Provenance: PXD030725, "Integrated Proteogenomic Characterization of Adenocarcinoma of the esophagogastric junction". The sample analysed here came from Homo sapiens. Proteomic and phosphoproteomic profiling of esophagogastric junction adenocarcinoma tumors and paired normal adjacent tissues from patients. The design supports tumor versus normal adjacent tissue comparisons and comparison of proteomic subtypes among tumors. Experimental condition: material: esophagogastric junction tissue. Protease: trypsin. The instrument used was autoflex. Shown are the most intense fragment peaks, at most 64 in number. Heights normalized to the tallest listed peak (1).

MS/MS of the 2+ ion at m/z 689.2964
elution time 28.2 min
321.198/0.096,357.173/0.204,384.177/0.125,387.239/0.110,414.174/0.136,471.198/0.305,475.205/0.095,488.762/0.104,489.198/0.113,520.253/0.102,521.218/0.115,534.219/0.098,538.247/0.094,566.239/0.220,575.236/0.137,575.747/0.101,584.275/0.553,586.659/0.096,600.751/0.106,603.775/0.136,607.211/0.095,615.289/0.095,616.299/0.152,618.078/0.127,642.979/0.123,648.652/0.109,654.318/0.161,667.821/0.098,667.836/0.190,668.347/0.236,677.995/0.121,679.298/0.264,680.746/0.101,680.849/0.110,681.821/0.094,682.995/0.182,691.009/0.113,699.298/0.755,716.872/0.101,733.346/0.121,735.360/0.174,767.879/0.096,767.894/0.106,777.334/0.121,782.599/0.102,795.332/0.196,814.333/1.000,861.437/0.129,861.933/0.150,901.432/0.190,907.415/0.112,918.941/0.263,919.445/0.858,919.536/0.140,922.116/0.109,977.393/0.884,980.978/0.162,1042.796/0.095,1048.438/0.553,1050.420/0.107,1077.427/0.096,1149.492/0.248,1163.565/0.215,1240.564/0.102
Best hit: LDTAYDDLGNSGH
Match confidence: very strong
Elemental formula: C57H84N16O24
Precursor error: -4.5 ppm
Share of listed intensity explained: 42%
Backbone bonds with an ion: 8 of 12
Protein's organism: Homo sapiens
Measured neutral mass: 1376.578 Da
Specificity: one end was not made by the enzyme
Peak labels: 814.33 = y8, 977.39 = y9, 699.30 = y7, 1048.44 = y10, 584.28 = y6, 471.20 = y5, 679.30 = b6, 1149.49 = y11, 566.24 = y11-H2O^2+, 575.24 = y11^2+, 414.17 = y4, 489.20 = y9^2+, 907.42 = b8